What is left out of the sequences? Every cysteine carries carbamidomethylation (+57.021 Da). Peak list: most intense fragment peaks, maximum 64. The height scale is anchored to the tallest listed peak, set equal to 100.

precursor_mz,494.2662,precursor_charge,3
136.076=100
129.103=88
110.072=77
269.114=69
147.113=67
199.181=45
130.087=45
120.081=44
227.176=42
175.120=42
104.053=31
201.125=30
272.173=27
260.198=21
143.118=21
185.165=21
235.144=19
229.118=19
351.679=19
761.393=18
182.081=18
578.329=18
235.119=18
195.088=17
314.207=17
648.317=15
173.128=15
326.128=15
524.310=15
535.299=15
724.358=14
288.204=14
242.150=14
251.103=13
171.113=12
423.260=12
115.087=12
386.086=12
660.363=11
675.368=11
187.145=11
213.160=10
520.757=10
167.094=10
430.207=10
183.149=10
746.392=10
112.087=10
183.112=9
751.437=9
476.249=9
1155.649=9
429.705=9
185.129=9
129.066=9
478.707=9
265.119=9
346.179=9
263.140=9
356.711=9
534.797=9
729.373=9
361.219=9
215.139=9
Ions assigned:
y1: 147.113
y2: 260.198
y3: 423.260
y4: 524.310
y6: 751.437
y10: 1155.649
y10^2: 578.329
y12^2: 675.368
b3: 326.128
b8^2: 429.705
y1-H2O: 129.103
y1-NH3: 130.087
b10-H2O^2: 520.757
imm M: 104.053
imm H: 110.072
imm Y: 136.076
First choice: MGHPHGLQVTYLK [confident]
Elemental formula: C67H105N19O17S | Calculated monoisotopic mass: 1479.7657 Da | Mass error: +7.5 ppm | Intensity explained: 40% | Source protein: ArfGAP with dual PH domains 1 (Adap1, E9PY16) | Location: 189-201 | Taxon: Mus musculus | Neutral mass: 1479.777 Da | Residues whose order the peaks leave open: G2-H3, P4-L7

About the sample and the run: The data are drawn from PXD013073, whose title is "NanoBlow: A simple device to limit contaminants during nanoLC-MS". The sample analysed here came from Mus musculus. Recorded for this sample: material: brain tryptic digest; dose: 100 ng peptide injected. Digestion enzyme: trypsin. Fragmentation: HCD; instrument: Q Exactive.